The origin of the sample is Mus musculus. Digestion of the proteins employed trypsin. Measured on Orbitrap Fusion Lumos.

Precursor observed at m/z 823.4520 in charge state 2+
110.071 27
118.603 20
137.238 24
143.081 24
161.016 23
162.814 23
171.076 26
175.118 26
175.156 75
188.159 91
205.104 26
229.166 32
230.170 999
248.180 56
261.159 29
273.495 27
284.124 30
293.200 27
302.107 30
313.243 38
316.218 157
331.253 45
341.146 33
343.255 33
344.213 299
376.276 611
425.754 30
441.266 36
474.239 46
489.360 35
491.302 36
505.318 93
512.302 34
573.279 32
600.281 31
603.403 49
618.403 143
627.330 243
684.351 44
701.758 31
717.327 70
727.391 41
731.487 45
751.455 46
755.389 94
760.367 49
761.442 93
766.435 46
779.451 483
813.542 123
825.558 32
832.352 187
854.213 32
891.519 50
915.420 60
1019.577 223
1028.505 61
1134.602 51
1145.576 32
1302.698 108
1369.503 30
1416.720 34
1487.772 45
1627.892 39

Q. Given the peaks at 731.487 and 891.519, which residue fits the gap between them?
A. That is a gap of 160.032, so it matches cysteine (C) with carbamidomethylation (residue mass 160.031).

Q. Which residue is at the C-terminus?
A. K (lysine).

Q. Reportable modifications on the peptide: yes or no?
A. Yes, this peptide carries a TMT 6/10/11-plex tag on the N-terminus, carbamidomethylation on C7 and a TMT 6/10/11-plex tag on K11.

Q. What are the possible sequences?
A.
1. (tmt)-NPADGAC(cam)LLEK(tmt) [very high]

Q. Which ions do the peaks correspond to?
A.
230.170,cleaved tag
284.124,internal-PAD
316.218,a1
341.146,internal-PADG
344.213,b1
376.276,y1
441.266,b2
505.318,y2
512.302,b3
618.403,y3
627.330,b4
684.351,b5
727.391,a6
731.487,y4
755.389,b6
891.519,y5
915.420,b7
1019.577,y7
1028.505,b8
1134.602,y8
1302.698,y10

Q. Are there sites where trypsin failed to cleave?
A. Missed cleavages: none.

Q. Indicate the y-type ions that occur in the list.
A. y1, y2, y3, y4, y5, y7, y8 and y10.

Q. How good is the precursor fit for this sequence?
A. -1.0 ppm, based on a calculated m/z of 823.4528.

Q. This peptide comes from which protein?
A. Ester hydrolase C11orf54 homolog (Q91V76), residues 134 to 144; number of other genes with the same peptide: 1.